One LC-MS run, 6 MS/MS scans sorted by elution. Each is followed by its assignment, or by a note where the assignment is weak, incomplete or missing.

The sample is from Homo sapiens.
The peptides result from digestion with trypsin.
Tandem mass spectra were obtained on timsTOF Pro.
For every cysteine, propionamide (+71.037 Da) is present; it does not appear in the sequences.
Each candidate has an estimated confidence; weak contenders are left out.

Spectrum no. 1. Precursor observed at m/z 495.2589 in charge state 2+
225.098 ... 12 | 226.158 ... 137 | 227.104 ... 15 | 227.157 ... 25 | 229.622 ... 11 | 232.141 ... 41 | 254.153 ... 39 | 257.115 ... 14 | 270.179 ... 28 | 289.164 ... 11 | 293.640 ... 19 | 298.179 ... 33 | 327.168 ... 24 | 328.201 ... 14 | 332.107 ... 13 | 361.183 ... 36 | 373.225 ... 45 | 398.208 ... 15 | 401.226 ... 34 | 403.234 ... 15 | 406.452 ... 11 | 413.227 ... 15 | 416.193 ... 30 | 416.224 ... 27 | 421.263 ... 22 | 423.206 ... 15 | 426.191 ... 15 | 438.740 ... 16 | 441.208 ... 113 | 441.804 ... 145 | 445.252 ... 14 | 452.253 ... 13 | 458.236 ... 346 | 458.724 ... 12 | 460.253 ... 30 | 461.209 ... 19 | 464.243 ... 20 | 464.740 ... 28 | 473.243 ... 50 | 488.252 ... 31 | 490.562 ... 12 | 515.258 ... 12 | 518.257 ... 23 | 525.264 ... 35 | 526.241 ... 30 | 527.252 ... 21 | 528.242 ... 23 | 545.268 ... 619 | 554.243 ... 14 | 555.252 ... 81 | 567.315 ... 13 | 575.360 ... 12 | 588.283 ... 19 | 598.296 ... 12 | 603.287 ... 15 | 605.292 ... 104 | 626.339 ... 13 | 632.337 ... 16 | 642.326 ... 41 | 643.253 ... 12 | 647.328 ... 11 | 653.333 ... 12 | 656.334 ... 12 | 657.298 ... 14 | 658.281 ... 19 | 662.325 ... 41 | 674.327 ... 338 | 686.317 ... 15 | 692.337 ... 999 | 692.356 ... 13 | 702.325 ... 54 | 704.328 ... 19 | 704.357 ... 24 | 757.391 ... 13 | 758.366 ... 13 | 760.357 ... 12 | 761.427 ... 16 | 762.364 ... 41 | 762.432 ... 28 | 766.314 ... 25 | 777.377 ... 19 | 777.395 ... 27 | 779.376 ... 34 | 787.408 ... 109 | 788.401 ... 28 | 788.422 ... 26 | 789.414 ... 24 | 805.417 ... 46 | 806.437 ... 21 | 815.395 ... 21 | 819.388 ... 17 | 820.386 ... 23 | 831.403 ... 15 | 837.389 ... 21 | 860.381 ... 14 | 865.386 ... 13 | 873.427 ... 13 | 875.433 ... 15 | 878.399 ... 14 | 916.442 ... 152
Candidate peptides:
1. T(-18.01)TIFSPEGR - 0.45
2. TT(-18.01)IFSPEGR - 0.45
The doubt is over which residue is modified.
Ions assigned for the first candidate:
- 227.104: internal PE
- 229.622: y4^2
- 232.141: y2
- 270.179: a3
- 298.179: b3
- 361.183: y3
- 441.208: y4-17
- 458.236: y4
- 527.252: y5-18
- 528.242: y5-17
- 545.268: y5
- 674.327: y6-18
- 692.337: y6
- 758.366: b7
- 787.408: y7-18
- 788.401: y7-17
- 805.417: y7
- 815.395: b8

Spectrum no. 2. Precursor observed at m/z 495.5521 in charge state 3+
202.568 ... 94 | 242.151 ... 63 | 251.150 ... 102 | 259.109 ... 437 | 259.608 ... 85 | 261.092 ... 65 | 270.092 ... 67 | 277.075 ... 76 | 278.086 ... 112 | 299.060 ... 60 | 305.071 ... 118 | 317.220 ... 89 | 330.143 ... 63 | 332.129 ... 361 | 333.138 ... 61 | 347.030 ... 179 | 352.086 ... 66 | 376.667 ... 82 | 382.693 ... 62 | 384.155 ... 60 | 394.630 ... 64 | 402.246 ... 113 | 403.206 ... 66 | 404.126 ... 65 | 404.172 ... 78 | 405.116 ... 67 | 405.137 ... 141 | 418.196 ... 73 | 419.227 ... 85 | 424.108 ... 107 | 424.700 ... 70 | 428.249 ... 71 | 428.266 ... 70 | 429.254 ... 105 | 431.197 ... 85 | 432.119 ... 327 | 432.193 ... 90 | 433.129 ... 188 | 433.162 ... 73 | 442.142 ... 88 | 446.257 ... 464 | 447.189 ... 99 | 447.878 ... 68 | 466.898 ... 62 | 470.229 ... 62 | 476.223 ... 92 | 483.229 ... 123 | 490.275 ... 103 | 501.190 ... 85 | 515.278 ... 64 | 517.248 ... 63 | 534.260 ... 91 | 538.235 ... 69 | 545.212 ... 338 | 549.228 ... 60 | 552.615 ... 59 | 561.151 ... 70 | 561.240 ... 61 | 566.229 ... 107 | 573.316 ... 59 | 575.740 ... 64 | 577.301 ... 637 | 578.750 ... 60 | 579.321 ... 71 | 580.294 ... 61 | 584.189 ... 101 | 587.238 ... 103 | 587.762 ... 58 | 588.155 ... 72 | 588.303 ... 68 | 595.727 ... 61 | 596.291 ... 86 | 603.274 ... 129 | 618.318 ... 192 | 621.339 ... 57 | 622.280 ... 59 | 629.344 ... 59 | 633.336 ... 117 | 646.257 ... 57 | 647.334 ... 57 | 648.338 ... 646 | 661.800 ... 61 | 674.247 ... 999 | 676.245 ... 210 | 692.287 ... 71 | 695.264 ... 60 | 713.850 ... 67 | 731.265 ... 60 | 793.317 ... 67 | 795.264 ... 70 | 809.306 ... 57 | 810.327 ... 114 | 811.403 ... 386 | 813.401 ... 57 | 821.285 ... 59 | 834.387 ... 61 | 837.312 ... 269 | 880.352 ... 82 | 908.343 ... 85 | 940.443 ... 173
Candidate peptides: unknown

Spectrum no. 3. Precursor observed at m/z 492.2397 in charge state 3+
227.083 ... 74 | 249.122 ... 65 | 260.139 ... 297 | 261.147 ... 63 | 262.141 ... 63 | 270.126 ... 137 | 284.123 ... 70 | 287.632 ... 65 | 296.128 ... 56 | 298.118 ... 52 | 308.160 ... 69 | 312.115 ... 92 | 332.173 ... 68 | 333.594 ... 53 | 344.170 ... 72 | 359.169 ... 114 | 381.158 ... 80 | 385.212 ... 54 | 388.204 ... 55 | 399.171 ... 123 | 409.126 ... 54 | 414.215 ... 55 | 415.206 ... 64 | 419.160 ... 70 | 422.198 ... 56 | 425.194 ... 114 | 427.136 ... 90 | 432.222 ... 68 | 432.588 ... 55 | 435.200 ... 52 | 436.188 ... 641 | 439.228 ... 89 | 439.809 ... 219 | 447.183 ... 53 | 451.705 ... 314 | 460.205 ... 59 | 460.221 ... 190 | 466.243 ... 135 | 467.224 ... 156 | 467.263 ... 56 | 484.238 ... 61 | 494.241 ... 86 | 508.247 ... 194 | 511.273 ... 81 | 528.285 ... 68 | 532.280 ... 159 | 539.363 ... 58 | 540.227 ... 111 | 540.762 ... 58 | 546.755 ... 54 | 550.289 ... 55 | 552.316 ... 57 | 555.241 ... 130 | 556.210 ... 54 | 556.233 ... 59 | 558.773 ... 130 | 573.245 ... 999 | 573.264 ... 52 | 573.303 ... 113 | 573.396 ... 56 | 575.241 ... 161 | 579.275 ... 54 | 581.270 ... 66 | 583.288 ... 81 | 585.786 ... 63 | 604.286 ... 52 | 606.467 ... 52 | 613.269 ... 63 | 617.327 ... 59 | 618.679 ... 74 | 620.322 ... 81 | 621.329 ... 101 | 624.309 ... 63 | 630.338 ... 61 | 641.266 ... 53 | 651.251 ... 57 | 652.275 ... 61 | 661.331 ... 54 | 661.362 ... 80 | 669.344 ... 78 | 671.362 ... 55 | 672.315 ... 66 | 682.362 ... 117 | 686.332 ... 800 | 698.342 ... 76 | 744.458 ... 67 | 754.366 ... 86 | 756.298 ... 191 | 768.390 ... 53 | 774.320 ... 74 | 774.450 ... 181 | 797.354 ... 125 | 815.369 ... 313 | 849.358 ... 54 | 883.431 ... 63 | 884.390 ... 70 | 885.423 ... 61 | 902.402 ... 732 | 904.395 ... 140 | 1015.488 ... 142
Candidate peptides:
1. GT(-18.01)FATLSELHCDK - 0.85
Theoretical neutral mass: 1473.6922 Da
Precursor mass error: +3.4 ppm
Backbone bonds with an ion: 8 of 12
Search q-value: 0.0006
Ions assigned:
- 260.139: a3
- 262.141: y2
- 270.126: b3-18
- 359.169: b4
- 419.160: y3-17
- 425.194: internal LHC
- 427.136: internal HCD
- 432.222: a5
- 436.188: y3
- 451.705: y7^2
- 460.221: b5
- 467.224: internal SELH
- 508.247: y8^2
- 540.227: internal LHCD
- 555.241: y4-18
- 556.210: y4-17
- 558.773: y9^2
- 573.245: y4
- 573.303: b6
- 585.786: y10-17^2
- 686.332: y5
- 797.354: y6-18
- 815.369: y6
- 884.390: y7-18
- 902.402: y7
- 1015.488: y8

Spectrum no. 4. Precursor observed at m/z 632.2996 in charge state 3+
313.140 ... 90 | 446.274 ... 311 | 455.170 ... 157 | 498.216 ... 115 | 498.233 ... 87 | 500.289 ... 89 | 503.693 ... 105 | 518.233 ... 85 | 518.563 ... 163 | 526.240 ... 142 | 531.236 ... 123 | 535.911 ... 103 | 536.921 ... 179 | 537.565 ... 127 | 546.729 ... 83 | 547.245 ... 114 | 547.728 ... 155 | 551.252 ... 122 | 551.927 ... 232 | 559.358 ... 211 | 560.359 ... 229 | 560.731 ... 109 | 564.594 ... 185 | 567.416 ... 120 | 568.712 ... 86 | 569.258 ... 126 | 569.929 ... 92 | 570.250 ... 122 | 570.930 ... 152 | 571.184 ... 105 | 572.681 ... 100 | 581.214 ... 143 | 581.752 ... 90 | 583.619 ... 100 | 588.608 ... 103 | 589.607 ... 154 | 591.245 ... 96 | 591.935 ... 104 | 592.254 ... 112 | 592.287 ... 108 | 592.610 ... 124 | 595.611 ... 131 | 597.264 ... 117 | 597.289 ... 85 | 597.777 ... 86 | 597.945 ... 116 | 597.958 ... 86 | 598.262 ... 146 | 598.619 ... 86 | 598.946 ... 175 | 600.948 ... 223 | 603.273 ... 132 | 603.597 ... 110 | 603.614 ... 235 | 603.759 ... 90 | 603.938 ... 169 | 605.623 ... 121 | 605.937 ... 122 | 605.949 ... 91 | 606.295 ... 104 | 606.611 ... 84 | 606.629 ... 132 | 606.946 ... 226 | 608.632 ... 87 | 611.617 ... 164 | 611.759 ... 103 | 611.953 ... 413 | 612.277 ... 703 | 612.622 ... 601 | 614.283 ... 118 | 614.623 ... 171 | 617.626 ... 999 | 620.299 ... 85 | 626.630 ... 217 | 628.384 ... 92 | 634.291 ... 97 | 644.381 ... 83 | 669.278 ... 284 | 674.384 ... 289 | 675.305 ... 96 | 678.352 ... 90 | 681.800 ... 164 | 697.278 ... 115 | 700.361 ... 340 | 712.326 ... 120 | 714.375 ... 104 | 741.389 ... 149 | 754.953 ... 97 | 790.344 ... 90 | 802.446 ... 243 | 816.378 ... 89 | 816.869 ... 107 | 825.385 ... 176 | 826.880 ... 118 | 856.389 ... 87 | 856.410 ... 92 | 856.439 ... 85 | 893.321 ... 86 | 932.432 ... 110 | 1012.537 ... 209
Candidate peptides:
1. LEVERDNLAQDLATVR and an iron(III) ion in place of three protons (+52.911 Da), position not fixed by the fragments - 0.40
Ions assigned:
- 446.274: y4
- 455.170: b7^2
- 559.358: y5
- 626.630: p-17^3
- 674.384: y6
- 802.446: y7
- 826.880: y14^2

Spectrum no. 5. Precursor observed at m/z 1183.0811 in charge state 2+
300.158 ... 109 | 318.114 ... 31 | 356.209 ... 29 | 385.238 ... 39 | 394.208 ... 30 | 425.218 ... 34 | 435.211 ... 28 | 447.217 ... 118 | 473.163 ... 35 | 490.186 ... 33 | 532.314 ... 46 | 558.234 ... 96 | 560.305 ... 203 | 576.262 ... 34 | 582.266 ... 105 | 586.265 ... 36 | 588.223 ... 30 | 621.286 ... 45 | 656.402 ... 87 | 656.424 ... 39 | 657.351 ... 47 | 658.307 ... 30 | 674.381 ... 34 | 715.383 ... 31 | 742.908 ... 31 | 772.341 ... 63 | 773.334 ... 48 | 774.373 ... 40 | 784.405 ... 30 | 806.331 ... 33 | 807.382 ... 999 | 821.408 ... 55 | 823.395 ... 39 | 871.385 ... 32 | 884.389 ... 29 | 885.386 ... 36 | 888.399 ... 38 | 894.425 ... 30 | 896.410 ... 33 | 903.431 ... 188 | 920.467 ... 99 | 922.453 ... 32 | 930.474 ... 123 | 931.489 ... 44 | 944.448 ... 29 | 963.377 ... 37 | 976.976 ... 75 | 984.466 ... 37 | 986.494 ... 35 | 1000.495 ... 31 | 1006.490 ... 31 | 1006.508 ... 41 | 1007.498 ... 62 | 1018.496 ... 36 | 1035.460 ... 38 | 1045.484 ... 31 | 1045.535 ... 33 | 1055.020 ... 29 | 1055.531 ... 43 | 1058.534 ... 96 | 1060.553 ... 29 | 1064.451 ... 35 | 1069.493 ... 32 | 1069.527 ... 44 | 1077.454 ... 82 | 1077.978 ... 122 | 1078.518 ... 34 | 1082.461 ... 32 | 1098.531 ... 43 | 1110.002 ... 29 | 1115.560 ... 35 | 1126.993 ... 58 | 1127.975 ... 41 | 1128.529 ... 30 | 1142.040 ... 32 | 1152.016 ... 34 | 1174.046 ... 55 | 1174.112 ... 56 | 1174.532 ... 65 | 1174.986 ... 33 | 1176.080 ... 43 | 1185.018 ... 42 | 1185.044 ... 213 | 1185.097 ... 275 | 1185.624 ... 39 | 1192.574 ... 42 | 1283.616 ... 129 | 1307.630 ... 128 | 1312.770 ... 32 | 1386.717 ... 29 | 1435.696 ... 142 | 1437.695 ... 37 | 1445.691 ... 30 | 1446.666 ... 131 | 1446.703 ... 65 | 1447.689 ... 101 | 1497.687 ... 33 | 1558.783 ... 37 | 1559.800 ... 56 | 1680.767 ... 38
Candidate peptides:
1. LDALFPCVQGGTTAIPGAFGCGK - 0.90
Theoretical neutral mass: 2364.1606 Da
Precursor mass error: -5.5 ppm
Backbone bonds with an ion: 10 of 22
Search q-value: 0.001
Cleavage: one end was not made by the enzyme
Ions assigned:
- 300.158: b3
- 532.314: a5
- 560.305: b5
- 582.266: y5
- 657.351: b6
- 807.382: y8
- 894.425: y18-18^2
- 903.431: y18^2
- 920.467: y9
- 930.474: b8
- 976.976: y19^2
- 1058.534: b9
- 1098.531: b10-17
- 1115.560: b10
- 1307.630: y14
- 1435.696: y15
- 1445.691: b14
- 1558.783: b15

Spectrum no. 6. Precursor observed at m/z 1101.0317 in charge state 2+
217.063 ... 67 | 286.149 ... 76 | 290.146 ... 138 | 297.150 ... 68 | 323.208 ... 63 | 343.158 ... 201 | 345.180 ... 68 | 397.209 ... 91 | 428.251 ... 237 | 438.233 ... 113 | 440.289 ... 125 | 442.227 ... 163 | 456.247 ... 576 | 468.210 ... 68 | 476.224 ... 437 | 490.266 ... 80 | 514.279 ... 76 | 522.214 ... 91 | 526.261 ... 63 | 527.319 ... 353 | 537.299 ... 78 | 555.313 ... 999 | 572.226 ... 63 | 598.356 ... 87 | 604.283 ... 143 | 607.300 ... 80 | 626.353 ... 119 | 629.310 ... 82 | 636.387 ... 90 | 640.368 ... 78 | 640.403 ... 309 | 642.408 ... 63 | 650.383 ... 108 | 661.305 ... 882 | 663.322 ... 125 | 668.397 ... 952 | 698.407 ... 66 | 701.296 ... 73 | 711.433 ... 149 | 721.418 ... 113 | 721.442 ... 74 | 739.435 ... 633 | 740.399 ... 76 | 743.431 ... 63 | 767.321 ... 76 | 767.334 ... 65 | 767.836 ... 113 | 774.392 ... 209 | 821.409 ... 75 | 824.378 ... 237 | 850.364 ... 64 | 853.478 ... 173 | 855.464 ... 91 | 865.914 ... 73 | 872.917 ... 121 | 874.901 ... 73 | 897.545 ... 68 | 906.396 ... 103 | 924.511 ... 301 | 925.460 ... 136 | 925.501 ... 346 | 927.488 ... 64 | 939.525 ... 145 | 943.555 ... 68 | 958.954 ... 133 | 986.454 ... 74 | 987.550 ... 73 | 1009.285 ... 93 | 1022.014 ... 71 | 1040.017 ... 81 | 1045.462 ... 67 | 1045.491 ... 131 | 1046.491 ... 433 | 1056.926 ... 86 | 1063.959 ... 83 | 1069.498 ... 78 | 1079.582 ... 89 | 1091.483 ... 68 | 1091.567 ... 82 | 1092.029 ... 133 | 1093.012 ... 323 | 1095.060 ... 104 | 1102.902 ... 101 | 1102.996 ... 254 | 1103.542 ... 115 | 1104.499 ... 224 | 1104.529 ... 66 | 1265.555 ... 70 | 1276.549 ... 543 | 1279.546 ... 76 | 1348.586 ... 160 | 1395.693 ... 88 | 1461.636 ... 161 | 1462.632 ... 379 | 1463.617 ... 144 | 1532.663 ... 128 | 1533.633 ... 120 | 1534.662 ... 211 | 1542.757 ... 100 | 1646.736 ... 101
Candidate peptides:
1. DLGGIVLANACGPCIGQWDR via the M+1 peak - 0.35
Ions assigned:
- 290.146: y2
- 343.158: b4
- 428.251: a5
- 438.233: b5-18
- 456.247: b5
- 476.224: y3
- 527.319: a6
- 537.299: b6-18
- 555.313: b6
- 604.283: y4
- 640.403: a7
- 650.383: b7-18
- 661.305: y5
- 668.397: b7
- 721.418: b8-18
- 739.435: b8
- 774.392: y6
- 853.478: b9
- 872.917: y15^2
- 924.511: b10
- 1045.491: y8
- 1046.491: y8 M+1
- 1092.029: p-17^2
- 1276.549: y10
- 1461.636: y12
- 1462.632: y12 M+1
- 1532.663: y13